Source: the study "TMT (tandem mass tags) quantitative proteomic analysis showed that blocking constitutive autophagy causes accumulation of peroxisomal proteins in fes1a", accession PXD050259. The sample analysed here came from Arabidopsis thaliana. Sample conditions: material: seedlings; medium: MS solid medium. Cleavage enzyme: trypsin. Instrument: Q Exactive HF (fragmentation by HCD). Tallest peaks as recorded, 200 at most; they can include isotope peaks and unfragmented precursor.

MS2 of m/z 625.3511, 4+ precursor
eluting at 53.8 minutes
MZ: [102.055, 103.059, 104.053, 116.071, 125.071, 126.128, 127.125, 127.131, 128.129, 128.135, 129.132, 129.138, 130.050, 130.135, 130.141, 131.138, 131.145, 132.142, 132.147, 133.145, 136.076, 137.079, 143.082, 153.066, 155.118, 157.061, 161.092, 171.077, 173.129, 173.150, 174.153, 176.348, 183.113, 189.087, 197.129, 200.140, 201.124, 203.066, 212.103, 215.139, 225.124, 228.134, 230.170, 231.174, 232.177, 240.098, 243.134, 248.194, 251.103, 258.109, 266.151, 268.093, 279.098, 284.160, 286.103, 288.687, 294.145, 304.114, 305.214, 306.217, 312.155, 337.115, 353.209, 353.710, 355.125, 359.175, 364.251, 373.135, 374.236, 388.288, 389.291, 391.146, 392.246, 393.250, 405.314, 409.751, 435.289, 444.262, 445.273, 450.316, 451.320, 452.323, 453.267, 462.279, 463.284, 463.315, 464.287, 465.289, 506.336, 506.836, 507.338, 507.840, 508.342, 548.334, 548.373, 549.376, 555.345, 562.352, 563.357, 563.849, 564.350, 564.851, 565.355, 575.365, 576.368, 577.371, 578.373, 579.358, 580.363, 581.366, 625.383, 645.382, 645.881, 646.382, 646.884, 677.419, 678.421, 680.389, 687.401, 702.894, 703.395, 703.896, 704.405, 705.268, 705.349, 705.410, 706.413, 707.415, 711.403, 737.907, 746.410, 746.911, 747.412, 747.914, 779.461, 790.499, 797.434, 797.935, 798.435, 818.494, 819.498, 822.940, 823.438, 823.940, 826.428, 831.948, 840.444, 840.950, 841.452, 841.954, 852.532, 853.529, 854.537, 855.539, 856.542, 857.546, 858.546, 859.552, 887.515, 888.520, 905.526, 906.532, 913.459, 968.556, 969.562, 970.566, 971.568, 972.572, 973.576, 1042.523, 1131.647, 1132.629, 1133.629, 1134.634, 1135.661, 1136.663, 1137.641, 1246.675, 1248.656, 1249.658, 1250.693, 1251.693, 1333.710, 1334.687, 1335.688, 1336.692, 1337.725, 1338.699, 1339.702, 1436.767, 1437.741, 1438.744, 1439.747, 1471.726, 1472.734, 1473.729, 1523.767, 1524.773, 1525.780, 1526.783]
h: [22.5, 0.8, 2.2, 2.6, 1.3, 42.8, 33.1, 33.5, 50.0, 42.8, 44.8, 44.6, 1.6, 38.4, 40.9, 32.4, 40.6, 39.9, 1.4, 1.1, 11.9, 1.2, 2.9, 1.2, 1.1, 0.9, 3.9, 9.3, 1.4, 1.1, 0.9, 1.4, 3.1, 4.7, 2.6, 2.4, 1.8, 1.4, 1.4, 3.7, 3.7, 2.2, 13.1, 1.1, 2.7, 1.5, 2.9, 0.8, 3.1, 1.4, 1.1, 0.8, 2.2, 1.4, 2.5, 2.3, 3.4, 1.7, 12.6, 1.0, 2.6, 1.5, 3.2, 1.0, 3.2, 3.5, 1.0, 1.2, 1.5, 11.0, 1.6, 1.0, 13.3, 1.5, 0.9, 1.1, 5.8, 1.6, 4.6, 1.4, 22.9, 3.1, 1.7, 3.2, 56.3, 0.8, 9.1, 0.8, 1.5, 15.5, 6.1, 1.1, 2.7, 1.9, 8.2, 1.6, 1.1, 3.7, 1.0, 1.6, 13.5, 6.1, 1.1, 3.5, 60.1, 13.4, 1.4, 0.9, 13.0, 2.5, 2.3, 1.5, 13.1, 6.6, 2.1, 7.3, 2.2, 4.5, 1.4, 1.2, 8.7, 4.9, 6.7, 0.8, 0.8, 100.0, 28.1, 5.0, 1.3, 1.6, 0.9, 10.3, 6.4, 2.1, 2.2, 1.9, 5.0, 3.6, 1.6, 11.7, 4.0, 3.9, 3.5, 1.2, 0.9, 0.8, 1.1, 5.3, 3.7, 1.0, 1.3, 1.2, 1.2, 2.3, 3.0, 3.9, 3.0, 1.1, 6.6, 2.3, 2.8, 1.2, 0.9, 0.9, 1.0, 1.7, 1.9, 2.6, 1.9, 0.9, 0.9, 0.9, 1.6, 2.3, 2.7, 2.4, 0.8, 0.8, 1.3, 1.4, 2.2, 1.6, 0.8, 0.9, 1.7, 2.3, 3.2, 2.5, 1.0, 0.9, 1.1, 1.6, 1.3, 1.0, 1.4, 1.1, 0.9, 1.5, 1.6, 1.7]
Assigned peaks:
y1	451.320
y2	580.363
y3^2	506.836
y4^2	564.350
y5^2	645.881
y6^2	703.395
y7^2	746.911
y8^2	797.434
y9^2	840.950
b1	392.246
b2	463.284
b3	576.368
b4	705.410
b5	818.494
b6	905.526
y2-H2O	562.352
y4-H2O^2	555.345
y7-H2O^2	737.907
y9-H2O^2	831.948
b2-H2O	445.273
b4-H2O	687.401
b6-H2O	887.515
a1	364.251
a2	435.289
a3	548.373
a4	677.419
a5	790.499
internal ST-CO	161.092
internal ST-H2O	171.077
internal LS-CO	173.129
internal LS-H2O	183.113
internal ST	189.087
internal LS	201.124
internal SD	203.066
internal IE-CO	215.139
internal IE-H2O	225.124
internal IE	243.134
internal DY-CO	251.103
internal DY	279.098
internal TSD-H2O	286.103
internal TSD	304.114
internal STSD	391.146
internal DK[TMTpro]	548.334
internal YDK[TMTpro]	711.403
internal DYDK[TMTpro]	826.428
internal YDK[TMTpro]E	840.444
imm E	102.055
imm Y	136.076
tag ion	305.214
tag reporter	126.128
tag reporter	127.125
tag reporter	127.131
tag reporter	128.129
tag reporter	128.135
tag reporter	129.132
tag reporter	129.138
tag reporter	130.135
tag reporter	130.141
tag reporter	131.138
tag reporter	131.145
tag reporter	132.142
tag reporter	132.147
tag reporter	133.145
imm E+i	103.059
imm Y+i	137.079
tag ion+i	306.217
b1+i	393.250
y1+i	452.323
b2+i	464.287
b2+2i	465.289
y3^2+i	507.338
y3^2+2i	507.840
a3+i	549.376
y2-H2O+i	563.357
y4^2+i	564.851
y4^2+2i	565.355
b3+i	577.371
b3+2i	578.373
y2+i	581.366
y5^2+i	646.382
y5^2+2i	646.884
a4+i	678.421
y6^2+i	703.896
b4+i	706.413
b4+2i	707.415
y7^2+i	747.412
y7^2+2i	747.914
y8^2+i	797.935
y8^2+2i	798.435
b5+i	819.498
y9^2+i	841.452
y9^2+2i	841.954
b6-H2O+i	888.520
b6+i	906.532
Best hit: [TMTpro]-SAIELSTSDYDK[TMTpro]EK[TMTpro]
How sure: confident
Could also be: none close
PTMs: a TMTpro tag on the N-terminus, a TMTpro tag on K12 and a TMTpro tag on K14 | Elemental formula: C91[13C]21H183N19[15N]6O37 | Precursor mass error: +0.8 ppm | Matched intensity: 84% | Backbone bonds with an ion: 13 of 13 | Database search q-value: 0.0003 | Order not shown by the fragments: none